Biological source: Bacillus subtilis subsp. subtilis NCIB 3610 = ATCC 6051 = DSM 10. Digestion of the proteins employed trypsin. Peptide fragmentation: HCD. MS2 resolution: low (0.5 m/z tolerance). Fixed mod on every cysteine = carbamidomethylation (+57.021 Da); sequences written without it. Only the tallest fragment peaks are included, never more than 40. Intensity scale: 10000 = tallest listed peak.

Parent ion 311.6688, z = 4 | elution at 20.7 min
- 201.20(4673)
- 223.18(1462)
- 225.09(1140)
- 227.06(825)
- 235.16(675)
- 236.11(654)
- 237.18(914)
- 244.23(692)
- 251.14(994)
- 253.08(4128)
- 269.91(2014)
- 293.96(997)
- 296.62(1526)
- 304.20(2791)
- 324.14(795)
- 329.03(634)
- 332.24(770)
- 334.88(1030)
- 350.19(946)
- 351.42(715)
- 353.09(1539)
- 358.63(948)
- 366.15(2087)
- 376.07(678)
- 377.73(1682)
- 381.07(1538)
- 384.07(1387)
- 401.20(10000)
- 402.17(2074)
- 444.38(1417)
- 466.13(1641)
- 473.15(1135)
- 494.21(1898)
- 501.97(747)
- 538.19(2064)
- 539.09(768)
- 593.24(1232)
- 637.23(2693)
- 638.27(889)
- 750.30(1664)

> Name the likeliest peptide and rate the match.
1. IGADHIVHPER - 0.99

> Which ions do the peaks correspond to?
201.20 y3^2+, 296.62 y7^3+, 304.20 y2 or b6^2+, 358.63 y9^3+, 376.07 y6^2+, 377.73 y10^3+, 384.07 y3-NH3, 401.20 y3, 402.17 y3 13C, 444.38 y7^2+, 494.21 b5, 501.97 y8^2+, 538.19 y4, 539.09 y4 13C, 637.23 y5, 638.27 y5 13C, 750.30 y6

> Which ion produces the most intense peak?
The peak at m/z 401.20 is assigned to y3, which represents the last 3 residues (PER), charge 1+.

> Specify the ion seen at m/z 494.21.
The ion b5 accounts for m/z 494.21: the first 5 residues (IGADH), charge 1+.